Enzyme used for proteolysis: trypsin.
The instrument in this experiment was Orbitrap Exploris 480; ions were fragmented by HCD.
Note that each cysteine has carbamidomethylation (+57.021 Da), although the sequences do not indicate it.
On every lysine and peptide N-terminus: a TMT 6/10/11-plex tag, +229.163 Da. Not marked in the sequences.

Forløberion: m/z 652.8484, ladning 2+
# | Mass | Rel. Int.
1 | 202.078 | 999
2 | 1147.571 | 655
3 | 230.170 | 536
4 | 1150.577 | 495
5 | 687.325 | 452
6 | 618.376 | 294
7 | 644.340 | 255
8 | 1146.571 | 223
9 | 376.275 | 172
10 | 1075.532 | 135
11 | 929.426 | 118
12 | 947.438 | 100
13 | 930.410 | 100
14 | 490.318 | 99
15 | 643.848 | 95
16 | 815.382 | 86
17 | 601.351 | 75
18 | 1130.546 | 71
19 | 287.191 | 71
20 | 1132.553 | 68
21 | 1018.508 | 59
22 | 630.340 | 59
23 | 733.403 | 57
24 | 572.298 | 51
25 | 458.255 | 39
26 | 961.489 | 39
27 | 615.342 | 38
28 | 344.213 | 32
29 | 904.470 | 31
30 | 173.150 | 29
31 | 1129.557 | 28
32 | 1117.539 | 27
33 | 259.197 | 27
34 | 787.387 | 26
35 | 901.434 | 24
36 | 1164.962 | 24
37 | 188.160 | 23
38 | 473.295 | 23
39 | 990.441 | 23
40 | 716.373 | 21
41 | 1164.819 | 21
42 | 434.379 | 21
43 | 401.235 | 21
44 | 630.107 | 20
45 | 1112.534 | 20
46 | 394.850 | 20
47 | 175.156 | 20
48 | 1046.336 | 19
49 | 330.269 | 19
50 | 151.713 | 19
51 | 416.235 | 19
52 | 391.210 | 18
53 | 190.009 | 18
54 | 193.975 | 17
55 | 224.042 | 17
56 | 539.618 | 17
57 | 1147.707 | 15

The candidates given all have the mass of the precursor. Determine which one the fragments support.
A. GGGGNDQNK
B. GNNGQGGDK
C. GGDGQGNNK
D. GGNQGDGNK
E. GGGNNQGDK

Choose A, GGGGNDQNK. Count the b and y ions that match: 15 for A, 8 for B, 8 for C, 9 for D and 8 for E.

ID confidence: 0.99
Fragment annotation: 230.170: intact tag, 259.197: a1, 287.191: b1, 344.213: b2, 376.275: y1, 401.235: b3, 458.255: b4, 473.295: y2-17, 490.318: y2, 572.298: b5, 601.351: y3-17, 618.376: y3, 643.848: parent-18^2, 644.340: parent-17^2, 687.325: b6, 716.373: y4-17, 733.403: y4, 787.387: a7, 815.382: b7, 901.434: a8, 904.470: y6, 929.426: b8, 961.489: y7, 1018.508: y8